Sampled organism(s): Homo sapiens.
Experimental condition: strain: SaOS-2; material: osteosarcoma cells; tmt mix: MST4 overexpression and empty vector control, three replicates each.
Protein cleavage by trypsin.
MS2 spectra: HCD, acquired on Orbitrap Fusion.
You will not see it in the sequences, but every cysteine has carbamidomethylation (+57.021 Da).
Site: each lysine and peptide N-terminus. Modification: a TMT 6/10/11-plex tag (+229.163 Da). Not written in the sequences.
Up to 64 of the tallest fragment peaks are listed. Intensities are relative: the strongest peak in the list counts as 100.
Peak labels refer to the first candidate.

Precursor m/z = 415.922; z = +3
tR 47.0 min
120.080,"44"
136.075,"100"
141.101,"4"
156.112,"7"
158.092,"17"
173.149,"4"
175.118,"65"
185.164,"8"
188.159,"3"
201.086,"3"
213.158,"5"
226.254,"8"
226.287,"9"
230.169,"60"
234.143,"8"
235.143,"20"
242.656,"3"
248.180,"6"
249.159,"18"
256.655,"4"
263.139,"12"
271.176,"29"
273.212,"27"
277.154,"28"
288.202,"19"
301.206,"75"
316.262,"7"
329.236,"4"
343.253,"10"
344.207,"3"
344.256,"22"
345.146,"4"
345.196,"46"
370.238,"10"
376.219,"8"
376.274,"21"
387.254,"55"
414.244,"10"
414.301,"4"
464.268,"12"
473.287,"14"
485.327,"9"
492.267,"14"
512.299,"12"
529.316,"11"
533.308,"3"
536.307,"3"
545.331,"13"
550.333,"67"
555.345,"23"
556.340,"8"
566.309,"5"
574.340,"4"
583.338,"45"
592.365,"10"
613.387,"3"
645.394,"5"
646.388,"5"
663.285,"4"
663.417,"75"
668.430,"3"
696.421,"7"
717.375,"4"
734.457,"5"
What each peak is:
y1 +R 175.118
y2 +L 288.202
y4 +YV 550.333
y5 +L 663.417
y6 +A 734.457
b1 +A 301.206
b3 +NP 512.299
b4 +A 583.338
b5 +L 696.421
y1-17 158.092
y2-17 271.176
y4-17 533.308
y5-17 646.388
b4-17 566.309
a1 273.212
a2 387.254
a4 555.345
a5 668.430
internal VL-28 185.164
internal VL 213.158
internal YV-28 235.143
internal LY-28 249.159
internal YV 263.139
internal LY 277.154
internal LYV 376.219
immonium Y 136.075
whole tag 230.169
Interpretation: ANPALYVLR
Certainty: 0.99
Could also be: none
Modifications: only the fixed ones | Calculated mass: 1244.7444 Da | Cleavages seen: 6 of 8 | Neutral mass: 1244.744 Da | Order not fixed by the main ion series: N2-P3, Y6-V7